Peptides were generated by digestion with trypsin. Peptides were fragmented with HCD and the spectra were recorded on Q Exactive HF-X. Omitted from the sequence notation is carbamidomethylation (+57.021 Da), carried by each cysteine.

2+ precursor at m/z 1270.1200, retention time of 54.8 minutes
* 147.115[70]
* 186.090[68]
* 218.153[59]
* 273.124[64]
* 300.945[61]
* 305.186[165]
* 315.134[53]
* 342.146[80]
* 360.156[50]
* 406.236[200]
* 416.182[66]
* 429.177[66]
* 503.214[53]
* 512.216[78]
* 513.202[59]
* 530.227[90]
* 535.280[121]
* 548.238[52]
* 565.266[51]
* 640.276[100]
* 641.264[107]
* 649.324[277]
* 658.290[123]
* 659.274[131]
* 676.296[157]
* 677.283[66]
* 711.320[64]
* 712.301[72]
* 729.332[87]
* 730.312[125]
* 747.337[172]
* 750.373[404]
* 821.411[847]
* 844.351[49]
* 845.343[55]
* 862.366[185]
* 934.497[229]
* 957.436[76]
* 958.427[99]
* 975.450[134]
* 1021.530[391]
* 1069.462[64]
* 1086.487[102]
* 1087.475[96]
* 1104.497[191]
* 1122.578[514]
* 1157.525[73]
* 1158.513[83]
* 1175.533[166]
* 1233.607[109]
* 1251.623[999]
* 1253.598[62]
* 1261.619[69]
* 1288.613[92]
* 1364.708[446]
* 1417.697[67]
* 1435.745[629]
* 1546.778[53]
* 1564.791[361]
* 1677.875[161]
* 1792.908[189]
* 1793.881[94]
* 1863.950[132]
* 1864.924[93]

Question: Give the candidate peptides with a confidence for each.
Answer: ANSSSTQADLEAIETSIATNETSAK, 0.99

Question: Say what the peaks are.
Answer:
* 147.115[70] y1
* 186.090[68] b2
* 218.153[59] y2
* 273.124[64] b3
* 300.945[61] none
* 305.186[165] y3
* 315.134[53] int QAD
* 342.146[80] b4-18
* 360.156[50] b4
* 406.236[200] y4
* 416.182[66] int TQAD
* 429.177[66] b5-18
* 503.214[53] none
* 512.216[78] none
* 513.202[59] none
* 530.227[90] b6-18
* 535.280[121] y5
* 548.238[52] b6
* 565.266[51] none
* 640.276[100] none
* 641.264[107] none
* 649.324[277] y6
* 658.290[123] b7-18
* 659.274[131] b7-17
* 676.296[157] b7
* 677.283[66] none
* 711.320[64] none
* 712.301[72] none
* 729.332[87] b8-18
* 730.312[125] b8-17
* 747.337[172] b8
* 750.373[404] y7
* 821.411[847] y8
* 844.351[49] b9-18
* 845.343[55] b9-17
* 862.366[185] b9
* 934.497[229] y9
* 957.436[76] b10-18
* 958.427[99] b10-17
* 975.450[134] b10
* 1021.530[391] y10
* 1069.462[64] none
* 1086.487[102] b11-18
* 1087.475[96] b11-17
* 1104.497[191] b11
* 1122.578[514] y11
* 1157.525[73] b12-18
* 1158.513[83] b12-17
* 1175.533[166] b12
* 1233.607[109] y12-18
* 1251.623[999] y12
* 1253.598[62] none
* 1261.619[69] none
* 1288.613[92] b13
* 1364.708[446] y13
* 1417.697[67] none
* 1435.745[629] y14
* 1546.778[53] y15-18
* 1564.791[361] y15
* 1677.875[161] y16
* 1792.908[189] y17
* 1793.881[94] none
* 1863.950[132] y18
* 1864.924[93] none